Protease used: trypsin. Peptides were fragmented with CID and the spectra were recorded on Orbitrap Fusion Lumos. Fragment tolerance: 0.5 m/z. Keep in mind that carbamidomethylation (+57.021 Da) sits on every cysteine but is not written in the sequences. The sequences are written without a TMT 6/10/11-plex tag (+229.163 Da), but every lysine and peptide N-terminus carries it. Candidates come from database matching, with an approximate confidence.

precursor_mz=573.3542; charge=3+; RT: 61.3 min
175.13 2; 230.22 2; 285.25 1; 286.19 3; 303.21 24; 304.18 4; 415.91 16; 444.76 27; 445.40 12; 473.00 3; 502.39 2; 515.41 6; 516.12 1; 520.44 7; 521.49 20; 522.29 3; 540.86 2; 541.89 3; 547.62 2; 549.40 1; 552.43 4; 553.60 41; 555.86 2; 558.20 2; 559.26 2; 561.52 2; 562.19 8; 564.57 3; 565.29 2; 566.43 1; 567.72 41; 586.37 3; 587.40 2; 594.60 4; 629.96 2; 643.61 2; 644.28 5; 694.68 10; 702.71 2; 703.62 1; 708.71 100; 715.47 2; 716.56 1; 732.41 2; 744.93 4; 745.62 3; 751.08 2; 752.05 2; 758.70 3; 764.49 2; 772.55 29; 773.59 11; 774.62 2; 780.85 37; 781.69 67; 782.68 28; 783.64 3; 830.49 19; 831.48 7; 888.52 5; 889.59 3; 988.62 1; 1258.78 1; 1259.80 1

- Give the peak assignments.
  y2 +QR 303.21
y5 +KVE 888.52
y5^2 444.76
y6^2 +D 502.39
b3 +KQD 830.49
b3^2 415.91
b4^2 +K 594.60
b6^2 +VE 708.71
b7^2 +Q 772.55
y2-NH3 286.19
precursor-H2O^3 567.72
b3 isotope 831.48
y5 isotope 889.59

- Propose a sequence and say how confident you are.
  KQDKVEQR
Estimated confidence: high

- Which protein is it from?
  T-complex protein 1 subunit eta (Cct7, A0A8I6AR12), residues 145 to 152 (shared; other genes: 2).

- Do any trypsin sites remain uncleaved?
  n = 2; after K1 and K4.

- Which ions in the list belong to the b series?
  b3, b4, b6 and b7.

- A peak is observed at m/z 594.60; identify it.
  m/z 594.60 is assigned as b4^2, that is, the first 4 residues (KQDK), charge 2+.